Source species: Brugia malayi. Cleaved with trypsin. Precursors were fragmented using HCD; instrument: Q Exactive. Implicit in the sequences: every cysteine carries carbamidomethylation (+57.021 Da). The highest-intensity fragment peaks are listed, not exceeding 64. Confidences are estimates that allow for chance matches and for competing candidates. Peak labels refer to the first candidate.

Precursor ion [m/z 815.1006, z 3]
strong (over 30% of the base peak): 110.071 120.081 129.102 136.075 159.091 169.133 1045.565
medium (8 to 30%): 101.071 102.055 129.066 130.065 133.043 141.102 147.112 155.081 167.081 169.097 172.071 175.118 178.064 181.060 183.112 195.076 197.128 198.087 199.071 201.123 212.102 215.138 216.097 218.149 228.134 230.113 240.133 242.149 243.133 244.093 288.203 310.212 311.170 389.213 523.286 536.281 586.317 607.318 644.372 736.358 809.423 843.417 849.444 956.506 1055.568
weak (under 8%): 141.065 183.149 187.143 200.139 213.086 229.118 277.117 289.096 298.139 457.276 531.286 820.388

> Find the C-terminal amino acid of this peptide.
Lysine, K.

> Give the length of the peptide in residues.
The peptide is 23 residues long.

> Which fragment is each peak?
mz,ion
147.11,y1+
218.15,y2+
389.21,y4+
536.28,y5+
607.32,y6+
736.36,y7+
849.44,y8+
1045.57,y10+
523.29,y10++
457.28,b5+
586.32,b6+
843.42,b8+
956.51,b9+
1055.57,b10+
129.10,y1-H2O+
200.14,y2-H2O+
201.12,y2-NH3+
169.10,b2-NH3+
809.42,parent-NH3+++
198.09,int(GGT-H2O)
216.10,int(GGT)
310.21,int(PVL)
311.17,int(NPV)
101.07,Q immonium
102.06,E immonium
120.08,F immonium

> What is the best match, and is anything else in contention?
KGGTLEEQIVQTNPVLEAFGNAK, probability 0.99

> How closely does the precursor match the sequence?
A theoretical m/z of 815.0991 puts the error at +1.8 ppm.

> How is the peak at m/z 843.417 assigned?
m/z 843.417 represents b8+, namely the first 8 residues (KGGTLEEQ), charge 1+.